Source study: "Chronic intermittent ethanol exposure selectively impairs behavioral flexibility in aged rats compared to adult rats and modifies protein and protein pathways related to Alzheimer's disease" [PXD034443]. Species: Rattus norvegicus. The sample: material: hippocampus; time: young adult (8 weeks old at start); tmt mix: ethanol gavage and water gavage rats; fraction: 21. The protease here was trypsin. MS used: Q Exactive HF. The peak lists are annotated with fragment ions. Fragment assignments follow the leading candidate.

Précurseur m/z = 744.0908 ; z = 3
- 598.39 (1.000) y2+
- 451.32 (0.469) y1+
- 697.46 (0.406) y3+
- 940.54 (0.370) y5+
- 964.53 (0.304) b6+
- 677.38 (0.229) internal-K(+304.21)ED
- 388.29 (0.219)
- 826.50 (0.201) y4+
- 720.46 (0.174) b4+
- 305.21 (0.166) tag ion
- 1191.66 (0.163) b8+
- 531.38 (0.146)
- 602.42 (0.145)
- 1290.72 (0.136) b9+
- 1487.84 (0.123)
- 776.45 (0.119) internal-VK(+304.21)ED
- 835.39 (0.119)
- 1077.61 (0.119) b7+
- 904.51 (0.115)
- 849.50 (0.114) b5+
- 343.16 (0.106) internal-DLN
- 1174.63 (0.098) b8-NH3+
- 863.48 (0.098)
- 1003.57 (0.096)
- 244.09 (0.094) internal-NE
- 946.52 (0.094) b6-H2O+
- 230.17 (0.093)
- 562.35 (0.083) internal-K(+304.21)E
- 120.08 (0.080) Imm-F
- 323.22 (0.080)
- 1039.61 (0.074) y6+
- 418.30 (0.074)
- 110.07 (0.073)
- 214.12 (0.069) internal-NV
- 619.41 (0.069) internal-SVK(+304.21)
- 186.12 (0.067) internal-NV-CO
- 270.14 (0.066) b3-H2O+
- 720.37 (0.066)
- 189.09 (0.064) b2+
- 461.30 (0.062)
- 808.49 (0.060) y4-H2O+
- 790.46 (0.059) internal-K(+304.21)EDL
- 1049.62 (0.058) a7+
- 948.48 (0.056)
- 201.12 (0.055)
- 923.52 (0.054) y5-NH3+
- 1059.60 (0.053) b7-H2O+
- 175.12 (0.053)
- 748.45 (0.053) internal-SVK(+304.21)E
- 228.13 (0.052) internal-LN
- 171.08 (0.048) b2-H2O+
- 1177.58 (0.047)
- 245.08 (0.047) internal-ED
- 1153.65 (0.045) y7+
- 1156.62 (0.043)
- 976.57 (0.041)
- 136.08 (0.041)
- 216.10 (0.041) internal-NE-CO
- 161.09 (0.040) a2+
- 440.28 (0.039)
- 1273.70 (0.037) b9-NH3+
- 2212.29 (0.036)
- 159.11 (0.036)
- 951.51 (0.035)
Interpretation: TSVK(+304.21)EDLNVNEVFK(+304.21)
Probability: 0.99
Calculated monoisotopic mass: 2229.2502 Da; Error: +0.2 ppm; Explained intensity: 74%; Backbone bonds with an ion: 11 of 13; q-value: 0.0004; Order not shown by the fragments: T1-S2, V3-K4